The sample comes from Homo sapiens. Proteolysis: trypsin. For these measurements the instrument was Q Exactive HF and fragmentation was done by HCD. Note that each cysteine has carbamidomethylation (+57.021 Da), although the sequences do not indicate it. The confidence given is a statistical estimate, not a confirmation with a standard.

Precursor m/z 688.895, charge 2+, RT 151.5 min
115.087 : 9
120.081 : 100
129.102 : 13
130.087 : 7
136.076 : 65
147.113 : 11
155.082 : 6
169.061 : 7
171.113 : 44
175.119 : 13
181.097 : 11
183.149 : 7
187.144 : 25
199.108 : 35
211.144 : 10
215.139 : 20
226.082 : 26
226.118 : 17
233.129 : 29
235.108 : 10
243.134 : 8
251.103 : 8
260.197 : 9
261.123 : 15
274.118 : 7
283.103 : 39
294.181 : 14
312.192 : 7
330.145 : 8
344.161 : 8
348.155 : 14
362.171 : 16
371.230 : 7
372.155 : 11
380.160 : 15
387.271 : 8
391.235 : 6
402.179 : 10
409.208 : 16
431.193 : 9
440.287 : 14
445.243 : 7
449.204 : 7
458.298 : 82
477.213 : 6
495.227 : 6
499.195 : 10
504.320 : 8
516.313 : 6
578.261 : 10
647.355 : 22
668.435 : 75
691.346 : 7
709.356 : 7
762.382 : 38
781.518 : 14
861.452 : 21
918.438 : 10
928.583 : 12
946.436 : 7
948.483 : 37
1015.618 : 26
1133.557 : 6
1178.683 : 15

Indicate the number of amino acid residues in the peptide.
The peptide has 12 residues.

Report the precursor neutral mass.
1375.775 Da, which is the difference m/z − 1.00728 multiplied by 2.

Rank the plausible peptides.
TPYSFLPLPTIK
Probability: 0.99

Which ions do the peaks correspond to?
Imm-F = 120.081, y(1)-H2O = 129.102, y(1)-NH3 = 130.087, Imm-Y = 136.076, y(1) = 147.113, a(2) = 171.113, b(2)-H2O = 181.097, LP-CO internal = 183.149, TI-CO internal = 187.144, b(2) = 199.108, LP internal = 211.144, TI internal = 215.139, PY-CO internal = 233.129, SF internal = 235.108, YS internal = 251.103, y(2) = 260.197, PY internal = 261.123, LPT-H2O internal = 294.181, LPT internal = 312.192, PYS-H2O internal = 330.145, b(3)-H2O = 344.161, PYS internal = 348.155, b(3) = 362.171, b(4)-H2O = 431.193, y(4)-H2O = 440.287, SFLP internal = 445.243, b(4) = 449.204, y(4) = 458.298, PYSF internal = 495.227, b(5)-H2O = 578.261, y(6) = 668.435, b(6)-H2O = 691.346, b(6) = 709.356, y(7) = 781.518, y(8) = 928.583, y(9) = 1015.618, y(10) = 1178.683

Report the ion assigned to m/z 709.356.
At m/z 709.356 the ion is b(6), which denotes the first 6 residues (TPYSFL), charge 1+.